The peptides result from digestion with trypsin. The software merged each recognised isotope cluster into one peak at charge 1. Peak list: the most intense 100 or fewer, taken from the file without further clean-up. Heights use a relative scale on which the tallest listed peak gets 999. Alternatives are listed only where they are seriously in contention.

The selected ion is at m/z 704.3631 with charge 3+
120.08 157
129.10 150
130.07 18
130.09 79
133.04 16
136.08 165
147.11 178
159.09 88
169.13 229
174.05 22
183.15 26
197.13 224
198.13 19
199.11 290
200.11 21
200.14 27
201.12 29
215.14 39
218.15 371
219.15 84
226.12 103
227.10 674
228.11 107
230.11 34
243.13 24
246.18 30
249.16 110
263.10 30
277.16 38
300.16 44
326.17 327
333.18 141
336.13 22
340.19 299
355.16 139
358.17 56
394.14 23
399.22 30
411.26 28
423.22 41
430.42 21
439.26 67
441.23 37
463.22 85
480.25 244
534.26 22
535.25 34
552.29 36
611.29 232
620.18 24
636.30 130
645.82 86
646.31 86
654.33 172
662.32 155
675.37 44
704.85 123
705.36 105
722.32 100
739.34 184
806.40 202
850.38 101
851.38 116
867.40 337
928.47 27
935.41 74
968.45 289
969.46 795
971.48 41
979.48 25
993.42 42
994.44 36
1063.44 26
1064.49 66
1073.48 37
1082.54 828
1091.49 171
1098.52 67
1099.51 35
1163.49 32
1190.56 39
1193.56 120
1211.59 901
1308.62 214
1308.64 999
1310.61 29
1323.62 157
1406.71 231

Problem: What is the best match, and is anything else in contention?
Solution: YLADIVIPQEYGLTMQEK
Match probability: 0.99
Competing matches: none in contention

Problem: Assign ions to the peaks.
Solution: {"147.11": "y1", "535.25": "y4", "636.30": "y5", "806.40": "y7", "969.46": "y8", "1098.52": "y9", "1323.62": "y11", "662.32": "y11++", "277.16": "b2", "463.22": "b4", "675.37": "b6", "129.10": "y1-H2O", "130.09": "y1-NH3", "249.16": "a2", "136.08": "imm. Y"}

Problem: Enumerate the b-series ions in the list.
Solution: b2, b4 and b6.

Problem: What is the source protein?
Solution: Inositol hexakisphosphate and diphosphoinositol-pentakisphosphate kinase (LOC118266837, A0A9R0E4Z7, Spodoptera frugiperda), residues 786 to 803 (other genes whose proteins hold it: 2).

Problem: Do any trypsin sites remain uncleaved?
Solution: None present.

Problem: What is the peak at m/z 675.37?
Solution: The peak at m/z 675.37 is the ion b6, which here means the first 6 residues (YLADIV), charge 1+.